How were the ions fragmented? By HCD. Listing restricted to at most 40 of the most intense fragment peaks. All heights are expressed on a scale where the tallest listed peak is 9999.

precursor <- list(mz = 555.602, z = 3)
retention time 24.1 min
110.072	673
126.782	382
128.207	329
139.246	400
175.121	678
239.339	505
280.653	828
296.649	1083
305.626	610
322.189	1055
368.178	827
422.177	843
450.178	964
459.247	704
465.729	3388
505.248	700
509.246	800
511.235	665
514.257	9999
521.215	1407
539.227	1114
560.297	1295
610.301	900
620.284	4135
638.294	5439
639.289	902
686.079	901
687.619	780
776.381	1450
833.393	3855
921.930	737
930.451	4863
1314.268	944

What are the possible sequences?
ESGGHAVPPGSETHFR (near certain, 99%)

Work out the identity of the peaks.
514.257	y9++
638.294	b7
930.451	y8
620.284	b7-H2O
833.393	y7
465.729	y8++
776.381	y6
521.215	b6-H2O
560.297	y4
539.227	b6
322.189	y2
450.178	b5-H2O
610.301	a7
280.653	y4++
368.178	b8++
459.247	y3
505.248	y9-H2O++
175.121	y1
110.072	imm. H

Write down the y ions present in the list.
y1, y2, y3, y4, y6, y7, y8 and y9.

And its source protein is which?
BolA-like protein 1 (BOLA1, Q9Y3E2), residues 54 to 69.